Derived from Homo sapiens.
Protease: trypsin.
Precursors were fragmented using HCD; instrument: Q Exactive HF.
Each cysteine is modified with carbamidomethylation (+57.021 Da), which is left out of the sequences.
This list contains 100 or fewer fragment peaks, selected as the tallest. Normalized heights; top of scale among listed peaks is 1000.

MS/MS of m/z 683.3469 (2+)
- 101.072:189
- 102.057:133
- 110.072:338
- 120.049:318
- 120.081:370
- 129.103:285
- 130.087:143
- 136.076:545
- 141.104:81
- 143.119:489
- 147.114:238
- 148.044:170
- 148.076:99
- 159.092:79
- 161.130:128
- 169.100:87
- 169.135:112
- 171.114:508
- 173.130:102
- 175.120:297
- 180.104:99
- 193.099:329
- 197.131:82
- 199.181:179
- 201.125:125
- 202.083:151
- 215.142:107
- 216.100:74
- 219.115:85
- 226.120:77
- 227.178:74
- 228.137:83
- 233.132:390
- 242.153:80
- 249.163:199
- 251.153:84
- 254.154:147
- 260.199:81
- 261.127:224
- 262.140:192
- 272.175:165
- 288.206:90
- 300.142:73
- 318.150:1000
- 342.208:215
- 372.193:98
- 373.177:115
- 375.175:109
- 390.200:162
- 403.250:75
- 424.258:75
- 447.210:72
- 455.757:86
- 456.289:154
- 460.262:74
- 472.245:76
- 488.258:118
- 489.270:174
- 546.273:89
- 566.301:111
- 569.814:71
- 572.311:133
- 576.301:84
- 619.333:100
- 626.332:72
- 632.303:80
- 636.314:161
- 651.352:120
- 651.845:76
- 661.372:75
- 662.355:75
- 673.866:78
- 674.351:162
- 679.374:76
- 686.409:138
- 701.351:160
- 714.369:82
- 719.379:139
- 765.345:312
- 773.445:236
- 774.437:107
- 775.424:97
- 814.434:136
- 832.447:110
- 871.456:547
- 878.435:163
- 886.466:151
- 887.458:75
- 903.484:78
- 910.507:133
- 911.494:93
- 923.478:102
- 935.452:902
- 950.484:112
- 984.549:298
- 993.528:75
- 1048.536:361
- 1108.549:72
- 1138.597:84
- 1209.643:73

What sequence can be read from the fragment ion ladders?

In neutral form, the 2+ precursor at m/z 683.3469 has a mass of 1364.679 Da.

y ladder, starting at 19.018 for water plus a proton, read from the C-terminus:
y1 147.114: +128.096 = K
y2 262.140: +115.026 = D
y3 390.200: +128.060 = Q
y4 489.270: +99.070 = V
y5 636.314: +147.044 = M(+15.99)
y6 765.345: +129.031 = E
y7 878.435: +113.090 = L/I
y8 935.452: +57.017 = G
y9 1048.536: +113.084 = L/I
From the final y ion to the whole peptide (MH+): 317.15 = residues not identified by this step

Reading from the N-terminal end, the b series starts at a proton (1.007):
b2 171.114: +170.107 = a gap that may be A + V, or G + L/I (this step gives no order)
b3 318.150: +147.036 = M(+15.99)
b5 488.258: +170.108 = a gap that may be A + V, or G + L/I (this step gives no order)

Together the steps give (170.107 Da)M[+15.9949]LGLEM[+15.9949]VQDK, with each open stretch written as its mass. L stands for leucine or isoleucine, which have the same mass.

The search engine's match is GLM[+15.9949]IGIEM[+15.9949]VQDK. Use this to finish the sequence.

GL weighs 170.106, for the gap of 170.107.
The peptide's calculated mass is 1364.668 Da.

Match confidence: very strong, 99%
Peak annotations:
- b3, 318.15
- y8, 935.45
- y8-CH4SO, 871.46
- b2, 171.11
- a2, 143.12
- y9, 1048.54
- y6, 765.35
- y1-H2O, 129.10
- y1, 147.11
- y2, 262.14
- imm Q, 101.07
- y4, 489.27
- y7, 878.44
- precursor-H2O²⁺, 674.35
- y3, 390.20
- y5, 636.31
- y6-CH4SO, 701.35
- b3-CH4SO, 254.15
- y1-NH3, 130.09
- y7-CH4SO, 814.43
- imm E, 102.06
- y5-CH4SO, 572.31
- b5, 488.26
- y3-NH3, 373.18
- y3-H2O, 372.19
- y4-NH3, 472.25
- b5-CH4SO, 424.26
- a5, 460.26
- b3-H2O, 300.14